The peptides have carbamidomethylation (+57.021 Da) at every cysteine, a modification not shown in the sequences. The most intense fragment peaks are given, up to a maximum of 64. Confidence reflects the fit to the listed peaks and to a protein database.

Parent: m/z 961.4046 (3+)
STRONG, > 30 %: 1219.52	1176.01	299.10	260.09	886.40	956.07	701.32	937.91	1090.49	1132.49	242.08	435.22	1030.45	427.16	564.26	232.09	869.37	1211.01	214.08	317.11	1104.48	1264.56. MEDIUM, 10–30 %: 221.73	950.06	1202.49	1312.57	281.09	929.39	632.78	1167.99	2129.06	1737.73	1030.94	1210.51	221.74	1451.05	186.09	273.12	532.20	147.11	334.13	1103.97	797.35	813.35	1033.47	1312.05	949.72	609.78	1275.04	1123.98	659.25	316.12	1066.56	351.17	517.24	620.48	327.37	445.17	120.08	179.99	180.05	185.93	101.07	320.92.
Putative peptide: (fo)-SGSGQSSGFGQHGSGSGQSSGFGQHESGSGK [0.85] / something unlisted [0.15]
Modifications: formylation on the N-terminus | Mass error: +1.2 ppm | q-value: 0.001 | Species: Homo sapiens | Observed mass: 2881.192 Da | Order not fixed by the main ion series: S1-S3, G10-Q11, G15-Q18, G23-Q24, S27-G30
Ions assigned: 147.11 y1, 435.22 y5, 564.26 y6, 701.32 y7, 351.17 y7 2+, 886.40 y9, 1033.47 y10, 517.24 y10 2+, 1090.49 y11, 1264.56 y13, 632.78 y13 2+, 797.35 y17 2+, 1737.73 y19, 869.37 y19 2+, 937.91 y20 2+, 1030.45 y22 2+, 1103.97 y23 2+, 1132.49 y24 2+, 1176.01 y25 2+, 1219.52 y26 2+, 1312.05 y28 2+, 260.09 b3, 317.11 b4, 445.17 b5, 532.20 b6, 1202.49 b13, 929.39 y20-NH3 2+, 1123.98 y24-NH3 2+, 1210.51 y26-H2O 2+, 1211.01 y26-NH3 2+, 1275.04 y27-NH3 2+, 242.08 b3-H2O, 299.10 b4-H2O, 427.16 b5-H2O, 232.09 a3, 186.09 internal GQ, 273.12 internal SGQ, 101.07 immonium Q, 120.08 immonium F, 1104.48 y23 2+ M+1

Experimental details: The sample under study is from Homo sapiens. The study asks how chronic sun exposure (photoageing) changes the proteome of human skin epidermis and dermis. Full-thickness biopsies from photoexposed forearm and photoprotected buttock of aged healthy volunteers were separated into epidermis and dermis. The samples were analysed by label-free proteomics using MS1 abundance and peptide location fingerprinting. Experimental condition: material: skin epidermis. Protease for the digest: trypsin. Tandem mass spectra were obtained on Q Exactive by means of HCD fragmentation.